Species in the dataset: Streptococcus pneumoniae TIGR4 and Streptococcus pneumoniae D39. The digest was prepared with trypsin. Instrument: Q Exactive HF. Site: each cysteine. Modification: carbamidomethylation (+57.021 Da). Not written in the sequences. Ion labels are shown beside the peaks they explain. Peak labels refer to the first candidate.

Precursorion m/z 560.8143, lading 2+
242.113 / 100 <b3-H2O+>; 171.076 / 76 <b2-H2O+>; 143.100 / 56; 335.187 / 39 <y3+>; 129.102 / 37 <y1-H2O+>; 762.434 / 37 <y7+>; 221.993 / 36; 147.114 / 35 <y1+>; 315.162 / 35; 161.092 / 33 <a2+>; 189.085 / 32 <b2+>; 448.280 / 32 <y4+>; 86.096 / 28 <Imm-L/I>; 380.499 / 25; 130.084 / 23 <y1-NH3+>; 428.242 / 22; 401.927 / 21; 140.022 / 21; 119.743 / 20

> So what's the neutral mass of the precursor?
Subtract 1.00728 from the m/z and multiply the result by 2: 1119.614 Da.

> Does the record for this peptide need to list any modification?
No modification to report.

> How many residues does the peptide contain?
11 amino acid residues.

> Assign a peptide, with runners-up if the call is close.
STAVSQVISTK (firm, 99%)

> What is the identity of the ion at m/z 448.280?
m/z 448.280: y4+, the last 4 residues (ISTK), charge 1+.

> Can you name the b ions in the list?
b2.

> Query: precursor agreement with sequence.
The theoretical value, m/z 560.8141, yields a relative error of +0.4 ppm.